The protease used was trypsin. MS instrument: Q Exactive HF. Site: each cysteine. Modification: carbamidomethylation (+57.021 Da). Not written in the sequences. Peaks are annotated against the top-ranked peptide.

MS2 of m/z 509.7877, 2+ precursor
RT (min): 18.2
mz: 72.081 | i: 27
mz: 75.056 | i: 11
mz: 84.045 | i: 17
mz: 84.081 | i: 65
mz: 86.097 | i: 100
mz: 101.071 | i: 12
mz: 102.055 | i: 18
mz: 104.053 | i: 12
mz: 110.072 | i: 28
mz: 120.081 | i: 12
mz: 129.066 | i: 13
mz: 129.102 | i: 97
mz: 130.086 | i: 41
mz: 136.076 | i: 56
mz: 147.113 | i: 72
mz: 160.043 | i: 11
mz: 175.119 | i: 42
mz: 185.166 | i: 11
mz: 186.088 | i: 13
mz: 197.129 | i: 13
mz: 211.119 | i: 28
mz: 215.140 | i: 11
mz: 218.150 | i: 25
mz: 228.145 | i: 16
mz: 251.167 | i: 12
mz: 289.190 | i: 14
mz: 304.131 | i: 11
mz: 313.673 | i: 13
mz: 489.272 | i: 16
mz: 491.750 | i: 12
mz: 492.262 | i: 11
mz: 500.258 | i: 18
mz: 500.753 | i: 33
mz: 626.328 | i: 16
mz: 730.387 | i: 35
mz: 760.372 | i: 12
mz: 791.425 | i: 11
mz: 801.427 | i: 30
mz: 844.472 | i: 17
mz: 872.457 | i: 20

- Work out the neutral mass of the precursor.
  1017.561 Da, the result of (m/z minus 1.00728) times 2.

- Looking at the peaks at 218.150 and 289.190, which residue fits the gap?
  The distance between the peaks is 71.040, which fits the residue mass of alanine (A), 71.037.

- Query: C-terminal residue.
  K, that is, lysine.

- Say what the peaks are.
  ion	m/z
y1	147.11
y2	218.15
y3	289.19
y7	791.43
b2	228.15
b6	730.39
b7	801.43
b8	872.46
y1-18	129.10
y1-17	130.09
b2-17	211.12
a8	844.47
imm E-18	84.05
imm K-17	84.08
imm L/I	86.10
imm E	102.06
imm Y	136.08

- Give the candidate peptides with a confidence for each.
  ARPLYEAAK
Confidence: almost certain

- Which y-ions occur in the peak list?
  y1, y2, y3 and y7.

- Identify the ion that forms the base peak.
  The ion observed at m/z 86.097 is imm L/I. It represents the immonium ion of leucine or isoleucine.

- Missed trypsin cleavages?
  No, none.

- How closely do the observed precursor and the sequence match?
  Theoretical m/z = 509.7876, thus error = +0.1 ppm.